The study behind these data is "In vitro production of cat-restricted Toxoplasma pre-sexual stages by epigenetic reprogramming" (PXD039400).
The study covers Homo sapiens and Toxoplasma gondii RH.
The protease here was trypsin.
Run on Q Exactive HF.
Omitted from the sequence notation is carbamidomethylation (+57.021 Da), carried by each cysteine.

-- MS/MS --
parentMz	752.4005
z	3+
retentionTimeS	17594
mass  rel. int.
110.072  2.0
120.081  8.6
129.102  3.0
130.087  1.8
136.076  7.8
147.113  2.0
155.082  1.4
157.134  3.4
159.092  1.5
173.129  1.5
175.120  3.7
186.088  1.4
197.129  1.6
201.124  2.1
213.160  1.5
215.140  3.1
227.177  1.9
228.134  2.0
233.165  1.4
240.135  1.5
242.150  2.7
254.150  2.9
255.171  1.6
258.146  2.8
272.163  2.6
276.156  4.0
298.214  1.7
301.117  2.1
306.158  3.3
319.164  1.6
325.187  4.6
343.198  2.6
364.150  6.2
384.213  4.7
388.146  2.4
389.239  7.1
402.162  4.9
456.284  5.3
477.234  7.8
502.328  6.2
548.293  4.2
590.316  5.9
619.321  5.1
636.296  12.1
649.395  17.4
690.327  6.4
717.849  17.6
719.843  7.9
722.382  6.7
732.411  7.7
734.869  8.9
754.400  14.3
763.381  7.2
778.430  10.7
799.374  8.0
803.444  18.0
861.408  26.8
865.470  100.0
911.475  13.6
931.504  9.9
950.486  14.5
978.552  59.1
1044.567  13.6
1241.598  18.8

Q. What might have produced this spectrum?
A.
  ALITGITGQDGSYLSEFLLEK, very high

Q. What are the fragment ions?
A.
- 147.113: y(1)
- 276.156: y(2)
- 389.239: y(3)
- 502.328: y(4)
- 649.395: y(5)
- 778.430: y(6)
- 865.470: y(7)
- 978.552: y(8)
- 298.214: b(3)
- 456.284: b(5)
- 129.102: y(1)-H2O
- 130.087: y(1)-NH3
- 258.146: y(2)-H2O
- 157.134: a(2)
- 173.129: int(LS-CO)
- 186.088: int(GQ)
- 197.129: int(IT-H2O)
- 201.124: int(LS)
- 215.140: int(IT)
- 227.177: int(LI)
- 254.150: int(ITG-H2O)
- 272.163: int(ITG)
- 301.117: int(GQD)
- 364.150: int(SEF)
- 388.146: int(QDGS)
- 402.162: int(TGQD)
- 477.234: int(LSEF)
- 120.081: immonium F
- 136.076: immonium Y
Looks chimeric with: INFHLEEETQPKDPAAAAIQALALEMR, 4+, precursor 752.39. Ions: y(1) 175.120, b(2) 228.134, y(2) 306.158, y(5) 619.321, y(6) 732.411, y(7) 803.444, y(8) 931.504